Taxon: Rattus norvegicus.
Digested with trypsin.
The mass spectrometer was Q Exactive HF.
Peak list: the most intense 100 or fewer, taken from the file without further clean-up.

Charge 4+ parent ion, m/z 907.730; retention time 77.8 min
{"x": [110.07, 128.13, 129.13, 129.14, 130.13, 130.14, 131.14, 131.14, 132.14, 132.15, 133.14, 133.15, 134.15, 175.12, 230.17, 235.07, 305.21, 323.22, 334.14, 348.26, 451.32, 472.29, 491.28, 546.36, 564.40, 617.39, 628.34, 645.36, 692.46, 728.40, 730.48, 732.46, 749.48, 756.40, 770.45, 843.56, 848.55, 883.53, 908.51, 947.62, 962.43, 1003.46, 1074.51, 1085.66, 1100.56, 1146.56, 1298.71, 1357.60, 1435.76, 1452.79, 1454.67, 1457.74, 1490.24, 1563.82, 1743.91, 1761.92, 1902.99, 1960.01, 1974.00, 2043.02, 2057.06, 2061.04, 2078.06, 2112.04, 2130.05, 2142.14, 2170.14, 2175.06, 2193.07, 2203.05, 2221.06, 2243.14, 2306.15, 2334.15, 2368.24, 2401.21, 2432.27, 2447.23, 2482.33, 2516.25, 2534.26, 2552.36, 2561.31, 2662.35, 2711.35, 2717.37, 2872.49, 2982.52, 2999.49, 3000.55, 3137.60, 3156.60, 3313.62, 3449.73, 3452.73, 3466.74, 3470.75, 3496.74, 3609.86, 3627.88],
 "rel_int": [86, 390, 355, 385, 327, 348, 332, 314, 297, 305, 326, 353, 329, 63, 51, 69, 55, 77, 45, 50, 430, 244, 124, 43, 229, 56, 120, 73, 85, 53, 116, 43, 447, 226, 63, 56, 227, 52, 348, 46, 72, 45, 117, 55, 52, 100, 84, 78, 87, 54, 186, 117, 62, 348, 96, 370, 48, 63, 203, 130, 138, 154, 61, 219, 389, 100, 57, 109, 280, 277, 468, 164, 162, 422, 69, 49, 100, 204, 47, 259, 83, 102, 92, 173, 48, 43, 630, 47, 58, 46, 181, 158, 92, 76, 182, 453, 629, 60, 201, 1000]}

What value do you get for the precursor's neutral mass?
3626.891 Da, which is the difference m/z − 1.00728 multiplied by 4.

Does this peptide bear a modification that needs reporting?
Yes. To be listed: a TMTpro tag on the N-terminus, carbamidomethylation on C17, oxidation on M21 and a TMTpro tag on K27.

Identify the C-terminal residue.
It is lysine (K).

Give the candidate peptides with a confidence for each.
[TMTpro]-IQHSITAQDHQPTPDSC[Carbamidomethyl]IISM[Oxidation]VVGQLK[TMTpro]
Estimated confidence: 99%
Alternative assignments: none close

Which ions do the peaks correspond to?
2221.06 (b17), 749.48 (y4), 451.32 (y1), 2334.15 (b18), 128.13 (tag reporter), 129.14 (tag reporter), 1761.92 (b13), 129.13 (tag reporter), 133.15 (tag reporter), 130.14 (tag reporter), 1563.82 (b11), 131.14 (tag reporter), 134.15 (tag reporter), 130.13 (tag reporter), 133.14 (tag reporter), 131.14 (tag reporter), 132.15 (tag reporter), 132.14 (tag reporter), 2193.07 (a17), 2203.05 (b17-H2O), 2516.25 (b20-H2O), 564.40 (y2), 848.55 (y5), 2447.23 (b19), 1974.00 (b15), 2306.15 (a18), 2061.04 (b16), 2043.02 (b16-H2O), 1743.91 (b13-H2O), 1435.76 (b10), 110.07 (imm. H), 692.46 (y3), 1298.71 (b9), 2534.26 (b20), 770.45 (b4), 305.21 (whole tag), 883.53 (b5), 947.62 (y6), 334.14 (SM[Oxidation]V internal), 546.36 (b2), 732.46 (y4-NH3)

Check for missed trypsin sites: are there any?
None.

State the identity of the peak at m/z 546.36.
The peak at m/z 546.36 is assigned to b2, which represents the first 2 residues (IQ), charge 1+.

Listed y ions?
y1, y2, y3, y4, y5 and y6.

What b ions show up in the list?
b2, b4, b5, b9, b10, b11, b13, b15, b16, b17, b18, b19 and b20.